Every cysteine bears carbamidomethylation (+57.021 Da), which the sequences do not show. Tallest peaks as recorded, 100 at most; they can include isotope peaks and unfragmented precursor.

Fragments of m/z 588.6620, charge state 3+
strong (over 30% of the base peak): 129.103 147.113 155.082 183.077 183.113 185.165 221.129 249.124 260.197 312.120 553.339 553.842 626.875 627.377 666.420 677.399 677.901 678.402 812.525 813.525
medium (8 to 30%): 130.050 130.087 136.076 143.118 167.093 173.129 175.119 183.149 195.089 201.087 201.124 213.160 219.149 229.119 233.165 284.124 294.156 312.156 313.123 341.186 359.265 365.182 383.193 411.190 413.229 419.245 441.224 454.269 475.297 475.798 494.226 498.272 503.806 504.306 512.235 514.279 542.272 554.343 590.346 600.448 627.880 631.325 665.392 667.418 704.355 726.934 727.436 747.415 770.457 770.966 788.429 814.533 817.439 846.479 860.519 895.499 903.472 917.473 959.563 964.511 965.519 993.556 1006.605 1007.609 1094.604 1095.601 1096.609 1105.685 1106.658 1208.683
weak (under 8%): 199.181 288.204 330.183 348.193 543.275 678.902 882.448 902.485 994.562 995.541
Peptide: [-17.0265]-QAEVTFVGHPDKLVIK
Match confidence: confident, 99%
Chemical formula: C82H130N20O23; Calculated monoisotopic mass: 1762.9618 Da; Precursor mass error: +1.4 ppm; Explained intensity: 74%; Precursor neutral mass: 1762.964 Da; Order not shown by the fragments: Q1-A2, P10-D11, K12-L13
Interpreted peaks: 147.113 (y(1) +K), 260.197 (y(2) +I), 359.265 (y(3) +V), 600.448 (y(5) +KL), 812.525 (y(7) +PD), 475.297 (y(8)(2+) +H), 1006.605 (y(9) +G), 503.806 (y(9)(2+)), 1105.685 (y(10) +V), 553.339 (y(10)(2+)), 626.875 (y(11)(2+) +F), 677.399 (y(12)(2+) +T), 726.934 (y(13)(2+) +V), 183.077 (b(2) +[-17.0265]-QA), 312.120 (b(3) +E), 411.190 (b(4) +V), 512.235 (b(5) +T), 129.103 (y(1)-H2O), 130.087 (y(1)-NH3), 494.226 (b(5)-H2O), 155.082 (a(2)), 284.124 (a(3)), 383.193 (a(4)), 167.093 (int. GH-CO), 173.129 (int. VT-CO), 183.113 (int. VT-H2O), 185.165 (int. LV-CO), 195.089 (int. GH), 201.087 (int. AE), 201.124 (int. VT), 213.160 (int. LV), 221.129 (int. TF-CO), 229.119 (int. EV), 249.124 (int. TF), 294.156 (int. VGH), 330.183 (int. VTF-H2O), 348.193 (int. VTF), 441.224 (int. FVGH), 454.269 (int. PDKL), 666.420 (int. PDKLVI), 313.123 (b(3) iso1), 475.798 (y(8)(2+) iso1), 504.306 (y(9)(2+) iso1), 553.842 (y(10)(2+) iso1), 554.343 (y(10)(2+) iso2), 627.377 (y(11)(2+) iso1), 627.880 (y(11)(2+) iso2), 667.418 (int. PDKLVI iso1), 677.901 (y(12)(2+) iso1), 678.402 (y(12)(2+) iso2), 678.902 (y(12)(2+) iso3), 727.436 (y(13)(2+) iso1), 813.525 (y(7) iso1), 814.533 (y(7) iso2), 1007.609 (y(9) iso1)

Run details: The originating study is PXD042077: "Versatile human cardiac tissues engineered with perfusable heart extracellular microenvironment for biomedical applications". The sample comes from Sus scrofa domesticus. Protease for the digest: trypsin. These are HCD spectra acquired on Q Exactive HF.